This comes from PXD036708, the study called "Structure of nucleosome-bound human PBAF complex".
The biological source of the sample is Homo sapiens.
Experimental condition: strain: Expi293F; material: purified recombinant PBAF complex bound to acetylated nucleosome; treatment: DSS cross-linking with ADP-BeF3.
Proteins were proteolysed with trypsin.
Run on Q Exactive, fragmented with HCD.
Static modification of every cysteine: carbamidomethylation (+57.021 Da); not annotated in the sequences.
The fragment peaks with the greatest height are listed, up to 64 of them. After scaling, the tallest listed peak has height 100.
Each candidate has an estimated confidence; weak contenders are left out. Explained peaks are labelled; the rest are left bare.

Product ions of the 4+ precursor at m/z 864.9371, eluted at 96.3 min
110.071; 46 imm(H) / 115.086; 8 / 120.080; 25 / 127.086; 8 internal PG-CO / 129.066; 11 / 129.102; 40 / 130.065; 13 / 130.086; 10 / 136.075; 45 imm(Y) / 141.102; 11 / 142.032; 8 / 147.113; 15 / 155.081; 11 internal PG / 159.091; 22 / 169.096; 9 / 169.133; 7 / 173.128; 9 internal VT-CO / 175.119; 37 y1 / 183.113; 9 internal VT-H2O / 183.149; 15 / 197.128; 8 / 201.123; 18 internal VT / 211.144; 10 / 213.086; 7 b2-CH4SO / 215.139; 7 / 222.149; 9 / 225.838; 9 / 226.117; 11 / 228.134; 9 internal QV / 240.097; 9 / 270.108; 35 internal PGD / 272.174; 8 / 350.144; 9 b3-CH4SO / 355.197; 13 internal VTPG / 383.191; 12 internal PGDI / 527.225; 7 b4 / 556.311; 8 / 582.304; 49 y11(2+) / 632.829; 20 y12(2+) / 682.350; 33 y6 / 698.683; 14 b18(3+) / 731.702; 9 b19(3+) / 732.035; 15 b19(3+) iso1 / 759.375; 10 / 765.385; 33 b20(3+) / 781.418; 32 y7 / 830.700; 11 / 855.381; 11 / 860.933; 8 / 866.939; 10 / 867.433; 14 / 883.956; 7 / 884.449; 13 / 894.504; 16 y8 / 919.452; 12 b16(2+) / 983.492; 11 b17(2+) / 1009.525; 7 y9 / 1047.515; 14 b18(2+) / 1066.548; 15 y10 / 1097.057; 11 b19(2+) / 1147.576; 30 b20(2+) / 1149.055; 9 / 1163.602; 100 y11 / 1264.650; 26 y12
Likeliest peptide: EM(ox)HLAEQVTNNLKELAQQVTPGDIVSTYGVR
Confidence in the match: 90%
Modifications: oxidation on M2
Theoretical neutral mass: 3455.7355 Da
Bonds covered: 12 of 30
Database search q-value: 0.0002
Neutral mass: 3455.719 Da